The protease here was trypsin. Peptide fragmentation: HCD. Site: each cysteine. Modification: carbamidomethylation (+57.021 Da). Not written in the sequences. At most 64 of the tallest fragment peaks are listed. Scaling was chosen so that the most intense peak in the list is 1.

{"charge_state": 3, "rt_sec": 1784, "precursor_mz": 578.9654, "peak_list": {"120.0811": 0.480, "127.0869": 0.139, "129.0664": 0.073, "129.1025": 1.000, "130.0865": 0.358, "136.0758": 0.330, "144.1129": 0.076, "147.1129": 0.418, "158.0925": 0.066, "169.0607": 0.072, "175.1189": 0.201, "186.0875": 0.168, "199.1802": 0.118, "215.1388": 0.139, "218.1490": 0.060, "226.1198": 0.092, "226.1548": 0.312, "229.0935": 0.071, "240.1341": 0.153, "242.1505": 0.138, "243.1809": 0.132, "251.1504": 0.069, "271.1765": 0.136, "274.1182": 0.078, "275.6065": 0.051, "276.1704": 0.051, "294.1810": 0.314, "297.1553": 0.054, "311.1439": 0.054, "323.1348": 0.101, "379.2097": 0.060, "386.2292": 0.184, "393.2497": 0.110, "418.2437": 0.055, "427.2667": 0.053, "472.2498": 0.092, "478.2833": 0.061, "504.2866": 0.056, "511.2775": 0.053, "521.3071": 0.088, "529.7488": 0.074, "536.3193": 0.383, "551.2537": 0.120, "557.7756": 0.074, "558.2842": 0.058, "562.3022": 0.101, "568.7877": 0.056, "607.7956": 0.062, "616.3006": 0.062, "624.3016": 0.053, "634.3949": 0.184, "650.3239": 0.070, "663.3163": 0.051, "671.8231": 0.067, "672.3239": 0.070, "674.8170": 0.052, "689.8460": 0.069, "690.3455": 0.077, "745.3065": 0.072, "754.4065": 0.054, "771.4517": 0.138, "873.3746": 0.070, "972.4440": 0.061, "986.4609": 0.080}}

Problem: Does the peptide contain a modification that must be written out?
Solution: Yes, report carbamylation on the N-terminus.

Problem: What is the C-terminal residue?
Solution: Lysine [K].

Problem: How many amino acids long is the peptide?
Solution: The peptide is 14 residues long.

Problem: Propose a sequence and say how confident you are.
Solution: (carb)-GQKLEDSYHLQVFK
Reliability: confident, 99%

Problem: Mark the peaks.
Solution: 120.0811 is imm F, 129.1025 is y1-H2O, 130.0865 is y1-NH3, 136.0758 is imm Y, 147.1129 is y1, 229.0935 is b2, 276.1704 is y2-H2O, 294.1810 is y2, 379.2097 is internal-HLQ, 386.2292 is y6++, 393.2497 is y3, 504.2866 is y4-NH3, 511.2775 is y8++, 521.3071 is y4, 551.2537 is b9++, 568.7877 is y9++, 607.7956 is b10++, 624.3016 is y10-H2O++, 634.3949 is y5, 663.3163 is b11-NH3++, 671.8231 is b11++, 672.3239 is b11++ 13C, 771.4517 is y6

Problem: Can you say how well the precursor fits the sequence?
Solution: Calculation gives m/z 578.9652, hence an error of +0.4 ppm.

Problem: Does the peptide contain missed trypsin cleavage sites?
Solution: Yes, 1; the enzyme did not cut after K3.

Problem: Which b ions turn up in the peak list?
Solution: b2, b9, b10 and b11.